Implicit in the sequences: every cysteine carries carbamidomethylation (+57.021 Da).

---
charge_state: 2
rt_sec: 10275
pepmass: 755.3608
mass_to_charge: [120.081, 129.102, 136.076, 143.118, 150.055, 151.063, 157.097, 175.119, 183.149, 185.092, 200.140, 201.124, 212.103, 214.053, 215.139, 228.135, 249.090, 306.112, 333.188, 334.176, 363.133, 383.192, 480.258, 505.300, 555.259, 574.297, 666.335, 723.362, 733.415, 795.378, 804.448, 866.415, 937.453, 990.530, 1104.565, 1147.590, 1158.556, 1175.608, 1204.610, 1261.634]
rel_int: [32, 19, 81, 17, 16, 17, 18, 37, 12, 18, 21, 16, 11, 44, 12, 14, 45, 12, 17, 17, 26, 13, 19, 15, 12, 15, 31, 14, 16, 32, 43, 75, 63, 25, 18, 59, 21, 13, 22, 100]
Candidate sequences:
  TM[Oxidation]GGPLAAEWFSAR (prob. 99%)
Theoretical neutral mass: 1508.7082 Da
Intensity explained: 58%
Backbone bonds with an ion: 10 of 13
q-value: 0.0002
Ion assignments:
120.08 → Imm-F
175.12 → y1
185.09 → b2-64
212.10 → GGP internal
249.09 → b2
306.11 → b3
333.19 → y3
363.13 → b4
480.26 → y4
555.26 → b6-18
574.30 → y10^2
666.34 → y5
723.36 → p-64^2
795.38 → y6
866.42 → y7
937.45 → y8
1147.59 → y10
1204.61 → y11
1261.63 → y12

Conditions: Experimental condition: organism: Synechococcus; treatment: cyanophage infection. Protein cleavage by trypsin. Instrument used: Q Exactive. Fragmentation used: HCD.